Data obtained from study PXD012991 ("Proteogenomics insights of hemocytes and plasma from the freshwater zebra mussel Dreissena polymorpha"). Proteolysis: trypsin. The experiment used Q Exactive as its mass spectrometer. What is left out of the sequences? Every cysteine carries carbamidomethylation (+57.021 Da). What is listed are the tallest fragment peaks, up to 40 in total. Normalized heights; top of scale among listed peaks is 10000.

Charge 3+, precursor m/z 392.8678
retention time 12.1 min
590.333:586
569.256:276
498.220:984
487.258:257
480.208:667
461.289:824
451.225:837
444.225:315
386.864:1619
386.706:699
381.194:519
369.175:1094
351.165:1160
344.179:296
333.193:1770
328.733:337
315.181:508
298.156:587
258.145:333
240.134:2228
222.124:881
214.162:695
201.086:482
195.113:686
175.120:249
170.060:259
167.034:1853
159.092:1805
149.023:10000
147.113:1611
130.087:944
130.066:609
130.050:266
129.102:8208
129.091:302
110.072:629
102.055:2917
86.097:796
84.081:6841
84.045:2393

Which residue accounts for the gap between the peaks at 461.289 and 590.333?
Between the peaks lies a gap of 129.044, matching glutamate (E), for which the residue mass is 129.043.

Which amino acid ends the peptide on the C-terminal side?
K (lysine).

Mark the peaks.
- y1-H2O, 129.10
- Imm-K-NH3, 84.08
- a1, 102.06
- Imm-E-H2O, 84.05
- b2-H2O, 240.13
- Imm-W, 159.09
- y2, 333.19
- prec-H2O³⁺, 386.86
- y1, 147.11
- b3-H2O, 369.18
- b4-H2O, 498.22
- y1-NH3, 130.09
- y7-H2O²⁺, 451.23
- y3, 461.29
- y6-H2O²⁺, 386.71
- y4, 590.33
- y2-H2O, 315.18
- b2, 258.15
- internal-EKW, 444.23
- b5-H2O, 569.26

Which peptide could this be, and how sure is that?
{"EKEEAEKWK": 0.99}

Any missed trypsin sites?
n = 2; after K2 and K7.